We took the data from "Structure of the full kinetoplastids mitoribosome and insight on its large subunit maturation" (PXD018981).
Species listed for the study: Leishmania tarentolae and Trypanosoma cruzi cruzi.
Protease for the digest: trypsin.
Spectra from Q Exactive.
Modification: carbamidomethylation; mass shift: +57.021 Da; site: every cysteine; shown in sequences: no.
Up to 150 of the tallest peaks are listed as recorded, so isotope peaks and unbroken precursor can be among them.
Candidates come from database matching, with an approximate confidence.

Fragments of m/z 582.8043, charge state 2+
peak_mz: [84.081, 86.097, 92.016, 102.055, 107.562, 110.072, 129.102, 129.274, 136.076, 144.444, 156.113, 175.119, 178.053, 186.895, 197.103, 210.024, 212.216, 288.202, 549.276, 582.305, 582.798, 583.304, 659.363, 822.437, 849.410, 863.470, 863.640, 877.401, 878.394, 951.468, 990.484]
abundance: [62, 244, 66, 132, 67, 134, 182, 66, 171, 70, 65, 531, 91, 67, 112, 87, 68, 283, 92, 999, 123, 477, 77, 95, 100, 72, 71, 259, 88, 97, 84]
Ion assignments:
  175.119 y(1) +R
  288.202 y(2) +L
  659.363 y(5) +IEE
  822.437 y(6) +Y
  951.468 y(7) +E
  877.401 b(7)
  990.484 b(8) +L
  197.103 b(2)-NH3
  849.410 a(7)
  582.798 prec(2+)
  86.097 immonium L/I
  102.055 immonium E
  136.076 immonium Y
Potential peptides: {"GREYIEELR": 0.99}
Mods: none; Chemical formula: C50H81N15O17; Monoisotopic mass: 1163.5935 Da; Precursor mass error: +0.5 ppm; Share of listed intensity explained: 45%; Protein match: Uncharacterized protein (LtaPh_3300100, A0A640KW45); Position in protein: 110-118; Species: Leishmania tarentolae; Residues the ladder does not order: G1-R2, I5-E7